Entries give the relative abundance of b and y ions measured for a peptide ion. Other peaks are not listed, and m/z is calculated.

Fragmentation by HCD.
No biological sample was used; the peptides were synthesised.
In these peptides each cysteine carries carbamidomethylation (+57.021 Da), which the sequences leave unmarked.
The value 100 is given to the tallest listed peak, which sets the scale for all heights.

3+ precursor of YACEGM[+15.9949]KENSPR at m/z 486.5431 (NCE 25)
175.119 / 1% y1
180.106 / 1% y3++
235.108 / 19% b2
237.127 / 1% y4++
272.172 / 1% y2
359.204 / 2% y3
365.696 / 2% y6++
395.138 / 4% b3
428.670 / 1% b7++
439.213 / 1% y7++
467.724 / 13% y8++
473.247 / 5% y4
493.191 / 1% b8++
524.181 / 1% b4
532.245 / 15% y9++
550.213 / 1% b9++
581.202 / 1% b5
593.729 / 1% b10++
602.289 / 3% y5
612.261 / 100% y10++
647.779 / 56% y11++
728.238 / 1% b6
730.384 / 1% y6
877.420 / 1% y7
934.441 / 1% y8
1063.484 / 1% y9

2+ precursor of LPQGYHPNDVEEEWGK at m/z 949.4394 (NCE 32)
147.113 / 21% y1
204.134 / 62% y2
211.144 / 8% b2
339.203 / 3% b3
390.214 / 68% y3
396.224 / 9% b4
511.738 / 10% b9++
519.256 / 23% y4
559.287 / 12% b5
561.272 / 3% b10++
601.770 / 2% y10++
625.794 / 7% b11++
648.299 / 21% y5
670.299 / 11% y11++
690.315 / 11% b12++
696.346 / 58% b6
754.836 / 9% b13++
777.341 / 13% y6
780.342 / 17% y13++
793.399 / 2% b7
844.371 / 5% y14++
876.387 / 18% b15++
876.410 / 18% y7
892.897 / 65% y15++
907.442 / 3% b8
991.437 / 6% y8
1022.469 / 15% b9
1105.480 / 9% y9
1121.537 / 12% b10
1202.532 / 100% y10
1250.580 / 15% b11
1339.591 / 21% y11
1379.623 / 16% b12
1502.655 / 6% y12
1508.665 / 36% b13
1559.676 / 18% y13
1694.745 / 10% b14
1751.766 / 5% b15

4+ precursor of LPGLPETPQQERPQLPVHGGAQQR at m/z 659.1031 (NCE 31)
175.119 / 4% y1
211.144 / 9% b2
268.166 / 59% b3
303.178 / 2% y2
377.191 / 23% y7++
381.250 / 15% b4
431.236 / 1% y3
475.252 / 9% y9++
502.273 / 1% y4
531.794 / 1% y10++
559.295 / 5% y5
607.345 / 1% b6
616.316 / 29% y6
642.673 / 19% y17+++
644.349 / 3% y12++
676.356 / 22% y18+++
692.373 / 2% b19+++
708.393 / 2% b7
719.370 / 5% y19+++
722.400 / 5% y13++
751.721 / 100% y20+++
753.375 / 11% y7
786.412 / 4% b14++
786.921 / 5% y14++
789.416 / 3% y21+++
808.423 / 3% y22+++
820.431 / 2% b23+++
840.774 / 2% y23+++
842.954 / 3% b15++
850.951 / 3% y15++
852.443 / 3% y8
914.980 / 2% y16++
941.015 / 2% b17++
949.496 / 7% y9
963.506 / 40% y17++
1014.030 / 16% y18++
1078.551 / 7% y19++
1127.078 / 6% y20++
1287.692 / 1% y12

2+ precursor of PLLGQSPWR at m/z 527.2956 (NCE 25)
175.119 / 4% y1
211.144 / 100% b2
324.228 / 28% b3
337.174 / 1% y5++
361.198 / 1% y2
381.250 / 6% b4
422.227 / 5% y7++
458.251 / 11% y3
478.769 / 6% y8++
509.308 / 8% b5
545.283 / 20% y4
596.340 / 3% b6
673.342 / 10% y5
730.363 / 58% y6
843.447 / 98% y7
879.472 / 1% b8
956.531 / 16% y8

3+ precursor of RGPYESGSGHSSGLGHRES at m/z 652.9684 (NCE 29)
214.130 / 1% b2
293.141 / 1% y5++
391.194 / 12% y3
421.709 / 5% y8++
465.225 / 21% y9++
474.246 / 2% b4
514.731 / 100% b10++
528.253 / 13% y4
533.755 / 28% y10++
558.247 / 79% b11++
562.266 / 12% y11++
585.274 / 48% y5
601.763 / 24% b12++
603.289 / 14% b5
605.782 / 4% y12++
630.274 / 41% b13++
634.292 / 6% y13++
677.808 / 22% y14++
686.816 / 30% b14++
690.321 / 4% b6
698.358 / 13% y6
715.326 / 15% b15++
747.342 / 4% b7
755.379 / 35% y7
783.856 / 8% b16++
834.374 / 7% b8
842.411 / 54% y8
891.396 / 44% b9
900.898 / 8% y18++
929.444 / 73% y9
1028.454 / 8% b10

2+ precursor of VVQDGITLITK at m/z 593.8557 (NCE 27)
147.113 / 4% y1
199.144 / 41% b2
248.160 / 13% y2
327.203 / 13% b3
361.245 / 7% y3
442.230 / 4% b4
474.329 / 7% y4
494.787 / 43% y9++
499.251 / 2% b5
544.322 / 15% y10++
575.376 / 29% y5
612.335 / 2% b6
688.460 / 6% y6
745.482 / 27% y7
826.467 / 2% b8
860.509 / 63% y8
939.551 / 1% b9
988.567 / 100% y9
1040.599 / 1% b10
1087.636 / 7% y10

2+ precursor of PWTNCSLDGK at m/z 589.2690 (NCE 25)
147.113 / 3% y1
204.134 / 28% y2
284.139 / 49% b2
319.161 / 9% y3
385.187 / 9% b3
432.245 / 2% y4
499.230 / 3% b4
519.277 / 5% y5
540.743 / 11% y9++
659.261 / 1% b5
679.308 / 6% y6
746.293 / 1% b6
793.351 / 15% y7
859.377 / 2% b7
894.399 / 100% y8
974.404 / 23% b8
1031.425 / 1% b9
1080.478 / 32% y9

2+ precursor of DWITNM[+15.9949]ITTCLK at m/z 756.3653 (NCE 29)
147.113 / 59% y1
260.197 / 22% y2
302.114 / 100% b2
415.198 / 19% b3
420.228 / 11% y3
521.275 / 14% y4
622.323 / 20% y5
735.407 / 30% y6
882.442 / 13% y7
996.485 / 18% y8
1097.533 / 51% y9
1210.617 / 9% y10

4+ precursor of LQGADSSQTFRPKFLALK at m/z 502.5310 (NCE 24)
147.113 / 3% y1
242.150 / 19% b2
260.197 / 1% y2
296.197 / 1% y5++
299.171 / 1% b3
331.234 / 1% y3
370.208 / 1% b4
407.589 / 1% y10+++
450.275 / 2% y11+++
479.286 / 2% y12+++
485.235 / 2% b5
486.821 / 1% y8++
508.296 / 5% y13+++
521.935 / 1% b14+++
546.638 / 5% y14+++
560.355 / 5% y9++
570.318 / 5% y15+++
572.267 / 1% b6
583.309 / 9% b16+++
589.325 / 100% y16+++
610.879 / 19% y10++
621.004 / 2% b17+++
632.011 / 14% y17+++
659.299 / 1% b7
674.909 / 11% y11++
718.425 / 4% y12++
761.941 / 6% y13++
787.358 / 1% b8
816.534 / 1% y7
819.454 / 14% y14++
854.973 / 1% y15++
883.483 / 1% y16++

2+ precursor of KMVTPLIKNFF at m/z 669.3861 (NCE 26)
166.086 / 100% y1
260.143 / 11% b2
313.155 / 32% y2
359.211 / 23% b3
427.198 / 8% y3
456.291 / 10% b8++
460.259 / 24% b4
555.293 / 19% y4
586.847 / 37% b10++
670.396 / 9% b6
783.480 / 26% b7
878.513 / 43% y7
911.575 / 10% b8
979.561 / 19% y8
1209.670 / 9% y10

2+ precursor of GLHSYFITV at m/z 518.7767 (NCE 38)
110.071 / 48% imm(H)
118.086 / 48% y1
171.113 / 1% b2
219.134 / 100% y2
308.172 / 44% b3
395.204 / 37% b4
460.237 / 1% b8++
558.267 / 32% b5
705.336 / 61% b6
818.420 / 8% b7
919.467 / 1% b8

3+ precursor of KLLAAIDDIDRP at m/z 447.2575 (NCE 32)
116.071 / 21% y1
242.186 / 7% b2
250.645 / 5% y4++
272.172 / 31% y2
355.270 / 9% b3
387.199 / 89% y3
426.307 / 17% b4
497.345 / 100% b5
500.283 / 47% y4
610.429 / 12% b6
615.310 / 47% y5
725.456 / 5% b7
730.337 / 67% y6
840.483 / 14% b8
843.421 / 3% y7